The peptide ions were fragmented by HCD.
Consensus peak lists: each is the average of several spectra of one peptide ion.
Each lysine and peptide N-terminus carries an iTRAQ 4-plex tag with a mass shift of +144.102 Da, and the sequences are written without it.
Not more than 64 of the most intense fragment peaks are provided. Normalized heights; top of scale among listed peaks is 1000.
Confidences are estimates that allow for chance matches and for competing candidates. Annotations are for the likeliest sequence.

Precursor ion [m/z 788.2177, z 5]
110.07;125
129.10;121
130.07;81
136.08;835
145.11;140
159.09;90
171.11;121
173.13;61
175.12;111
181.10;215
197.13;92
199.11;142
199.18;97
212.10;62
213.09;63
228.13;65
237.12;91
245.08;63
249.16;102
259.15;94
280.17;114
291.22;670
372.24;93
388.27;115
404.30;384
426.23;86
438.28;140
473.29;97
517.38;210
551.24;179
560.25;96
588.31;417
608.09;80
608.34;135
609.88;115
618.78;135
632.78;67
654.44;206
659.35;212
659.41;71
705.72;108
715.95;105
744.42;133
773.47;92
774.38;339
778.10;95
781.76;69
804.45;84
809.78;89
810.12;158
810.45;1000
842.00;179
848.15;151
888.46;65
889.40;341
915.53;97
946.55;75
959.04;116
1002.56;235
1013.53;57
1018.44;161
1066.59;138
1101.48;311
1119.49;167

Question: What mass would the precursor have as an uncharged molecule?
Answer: Neutral mass: 3936.052 Da; formula: (m/z − 1.00728) × 5.

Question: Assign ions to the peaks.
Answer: 110.07 (immonium H) | 136.08 (immonium Y) | 145.11 (whole tag) | 171.11 (internal-PT-CO) | 181.10 (internal-PT-H2O) | 199.11 (internal-PT) | 228.13 (internal-VQ) | 245.08 (internal-DE) | 259.15 (b1) | 291.22 (y1) | 372.24 (b2) | 404.30 (y2) | 426.23 (internal-PTVQ) | 473.29 (b3) | 517.38 (y3) | 588.31 (b4) | 609.88 (y7++) | 654.44 (y4) | 659.35 (b5) | 659.41 (y8++) | 715.95 (y9++) | 744.42 (y16+++) | 773.47 (y10++) | 774.38 (b6) | 778.10 (y17+++) | 810.45 (y18+++) | 842.00 (y11++) | 848.15 (y19+++) | 889.40 (b7) | 915.53 (y12++) | 946.55 (y6) | 959.04 (y13++) | 1002.56 (y14++) | 1018.44 (b8) | 1066.59 (y15++) | 1101.48 (b9-H2O) | 1119.49 (b9)

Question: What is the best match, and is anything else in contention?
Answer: NITDADDETYIIPTVQSSFHDIVKYEHLIK
Match confidence: 0.99

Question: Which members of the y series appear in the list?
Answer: y1, y2, y3, y4, y6, y7, y8, y9, y10, y11, y12, y13, y14, y15, y16, y17, y18 and y19.